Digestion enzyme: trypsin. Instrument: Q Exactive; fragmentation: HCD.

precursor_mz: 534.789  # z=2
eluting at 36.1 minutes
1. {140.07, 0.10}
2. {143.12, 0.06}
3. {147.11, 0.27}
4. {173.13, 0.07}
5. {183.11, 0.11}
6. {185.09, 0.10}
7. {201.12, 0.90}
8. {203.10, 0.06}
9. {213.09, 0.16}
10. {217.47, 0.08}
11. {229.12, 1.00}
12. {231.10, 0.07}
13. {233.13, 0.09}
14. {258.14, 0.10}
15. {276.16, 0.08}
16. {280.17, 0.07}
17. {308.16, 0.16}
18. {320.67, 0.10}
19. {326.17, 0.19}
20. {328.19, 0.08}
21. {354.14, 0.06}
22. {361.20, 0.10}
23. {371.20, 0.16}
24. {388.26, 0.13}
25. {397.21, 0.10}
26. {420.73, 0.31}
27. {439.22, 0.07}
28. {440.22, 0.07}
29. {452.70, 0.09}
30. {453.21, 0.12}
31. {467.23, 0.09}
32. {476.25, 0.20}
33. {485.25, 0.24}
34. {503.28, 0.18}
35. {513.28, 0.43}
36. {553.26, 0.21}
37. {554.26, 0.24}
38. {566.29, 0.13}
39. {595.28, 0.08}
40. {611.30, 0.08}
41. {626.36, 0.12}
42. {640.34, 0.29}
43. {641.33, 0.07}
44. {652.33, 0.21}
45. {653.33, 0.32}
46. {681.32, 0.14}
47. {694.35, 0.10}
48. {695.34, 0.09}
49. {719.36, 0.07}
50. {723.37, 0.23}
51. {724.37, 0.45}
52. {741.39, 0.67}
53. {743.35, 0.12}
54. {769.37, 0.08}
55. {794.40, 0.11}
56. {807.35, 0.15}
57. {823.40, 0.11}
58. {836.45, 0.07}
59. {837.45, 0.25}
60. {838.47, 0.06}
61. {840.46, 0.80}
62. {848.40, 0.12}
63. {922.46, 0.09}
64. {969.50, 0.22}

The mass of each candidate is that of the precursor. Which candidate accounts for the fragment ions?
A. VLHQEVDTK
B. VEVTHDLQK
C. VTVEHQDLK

VEVTHDLQK (B). Tally of matched b and y ions: 5 for A, 17 for B and 11 for C.

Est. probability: 99%
Fragment annotation:
229.12,b2
201.12,a2
840.46,y7
741.39,y6
420.73,y7²⁺
640.34,y5
147.11,y1
485.25,y8²⁺
969.50,y8
476.25,y8-H2O²⁺
503.28,y4
371.20,y6²⁺
681.32,b6
566.29,b5
388.26,y3
453.21,internal-VTHD
794.40,b7
258.14,y2-NH3
320.67,y5²⁺
922.46,b8
467.23,internal-EVTH
328.19,b3
354.14,internal-THD